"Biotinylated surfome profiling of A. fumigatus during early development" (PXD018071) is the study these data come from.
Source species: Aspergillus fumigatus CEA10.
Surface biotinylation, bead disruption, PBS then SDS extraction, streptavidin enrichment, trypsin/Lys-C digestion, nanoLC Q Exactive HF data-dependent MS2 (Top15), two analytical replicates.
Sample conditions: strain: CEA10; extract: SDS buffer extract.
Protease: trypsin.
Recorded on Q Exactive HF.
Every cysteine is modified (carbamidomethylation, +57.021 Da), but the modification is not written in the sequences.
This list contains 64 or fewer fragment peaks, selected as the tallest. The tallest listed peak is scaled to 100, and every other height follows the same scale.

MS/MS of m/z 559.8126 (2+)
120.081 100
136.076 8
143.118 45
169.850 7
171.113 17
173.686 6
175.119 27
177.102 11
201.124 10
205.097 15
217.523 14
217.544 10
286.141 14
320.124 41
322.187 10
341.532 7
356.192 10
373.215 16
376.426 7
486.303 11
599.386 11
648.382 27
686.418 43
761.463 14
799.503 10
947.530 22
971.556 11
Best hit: FGDLSILPTR 0.99
Modified residues: none
Error: -2.2 ppm
Matched intensity: 63%
Bond coverage: 8 of 9
Taxon: Aspergillus fumigatus
Order not shown by the fragments: P8-T9
Fragment ions:
120.081,imm(F)
686.418,y6
320.124,b3
175.119,y1
373.215,y3
205.097,b2
286.141,int GDL
599.386,y5
971.556,y9
486.303,y4
177.102,a2
201.124,int LS
356.192,y3-NH3
799.503,y7